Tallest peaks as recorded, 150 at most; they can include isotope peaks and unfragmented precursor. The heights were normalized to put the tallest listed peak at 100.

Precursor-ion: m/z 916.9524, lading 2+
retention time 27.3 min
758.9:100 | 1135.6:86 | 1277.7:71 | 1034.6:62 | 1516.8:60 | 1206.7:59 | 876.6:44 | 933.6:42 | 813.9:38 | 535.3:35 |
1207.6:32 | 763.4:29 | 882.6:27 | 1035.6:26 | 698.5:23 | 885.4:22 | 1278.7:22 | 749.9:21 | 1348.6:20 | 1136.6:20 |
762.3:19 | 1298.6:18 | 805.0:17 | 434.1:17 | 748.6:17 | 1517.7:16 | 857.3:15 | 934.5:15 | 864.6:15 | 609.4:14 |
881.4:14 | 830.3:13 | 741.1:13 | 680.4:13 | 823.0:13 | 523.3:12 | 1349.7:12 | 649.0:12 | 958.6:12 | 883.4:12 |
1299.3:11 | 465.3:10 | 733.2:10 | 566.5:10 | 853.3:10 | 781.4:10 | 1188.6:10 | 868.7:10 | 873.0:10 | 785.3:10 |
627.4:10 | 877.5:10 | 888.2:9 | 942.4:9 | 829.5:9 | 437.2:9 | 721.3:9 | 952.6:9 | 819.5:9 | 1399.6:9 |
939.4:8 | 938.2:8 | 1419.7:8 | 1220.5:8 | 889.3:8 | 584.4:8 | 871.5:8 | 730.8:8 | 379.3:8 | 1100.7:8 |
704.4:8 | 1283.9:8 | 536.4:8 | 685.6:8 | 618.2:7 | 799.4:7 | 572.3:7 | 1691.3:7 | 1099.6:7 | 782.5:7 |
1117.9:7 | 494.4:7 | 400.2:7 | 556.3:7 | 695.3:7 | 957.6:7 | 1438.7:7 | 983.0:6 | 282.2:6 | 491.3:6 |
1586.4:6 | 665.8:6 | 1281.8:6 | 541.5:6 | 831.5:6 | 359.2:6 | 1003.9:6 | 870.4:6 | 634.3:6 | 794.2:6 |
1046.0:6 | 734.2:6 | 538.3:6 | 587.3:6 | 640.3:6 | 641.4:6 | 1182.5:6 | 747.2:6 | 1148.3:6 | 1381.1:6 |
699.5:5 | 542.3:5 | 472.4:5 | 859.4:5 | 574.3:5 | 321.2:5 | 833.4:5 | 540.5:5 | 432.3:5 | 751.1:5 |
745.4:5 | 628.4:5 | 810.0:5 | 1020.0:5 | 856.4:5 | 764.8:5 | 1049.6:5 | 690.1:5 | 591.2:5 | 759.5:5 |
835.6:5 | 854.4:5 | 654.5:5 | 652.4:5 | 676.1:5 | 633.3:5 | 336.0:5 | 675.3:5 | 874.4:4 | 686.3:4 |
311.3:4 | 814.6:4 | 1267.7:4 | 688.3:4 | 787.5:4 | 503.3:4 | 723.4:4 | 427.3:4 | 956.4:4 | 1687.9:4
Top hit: TSQPAAAATTGGANVTGETK, 99%
Mass error: -0.5 ppm
Explained intensity: 55%
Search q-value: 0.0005
Source protein: proline--tRNA ligase (TCDM_05295, V5AZ66)
Species: Trypanosoma cruzi
Measured neutral mass: 1831.890 Da
Residues whose order the peaks leave open: T1-S2, G17-K20
Annotation: 758.9 is y17(2+), 1135.6 is y12, 1277.7 is y14, 1034.6 is y11, 1516.8 is y17, 1206.7 is y13, 876.6 is y9, 933.6 is y10, 535.3 is y5, 1207.6 is y13 iso1, 882.6 is b10-18, 1035.6 is y11 iso1, 698.5 is b8, 1278.7 is y14 iso1, 1348.6 is y15, 1136.6 is y12 iso1, 1298.6 is b15, 434.1 is y4, 748.6 is y7, 1517.7 is y17 iso1, 934.5 is y10 iso1, 609.4 is b7-18, 680.4 is b8-18, 823.0 is y18(2+), 1349.7 is y15 iso1, 781.4 is b9-18, 1188.6 is y13-18, 627.4 is b7, 877.5 is y9 iso1, 819.5 is y8, 1399.6 is b16, 939.4 is b11-18, 1419.7 is y16, 536.4 is y5 iso1, 799.4 is b9, 556.3 is b6, 957.6 is b11, 1438.7 is b17-18, 1281.8 is b15-17, 359.2 is y3-18, 634.3 is y6, 538.3 is b6-18, 1182.5 is b14-17, 699.5 is b8 iso1, 859.4 is y9-17, 628.4 is b7 iso1

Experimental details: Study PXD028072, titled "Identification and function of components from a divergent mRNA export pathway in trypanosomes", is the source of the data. The biological source of the sample is Trypanosoma cruzi Dm28c. The sample: strain: Dm28c; treatment: pull-down bait TceIF4AIII. The proteins underwent trypsin digestion. The measurements were made on LTQ Orbitrap XL ETD. Fragment tolerance: 0.5 m/z.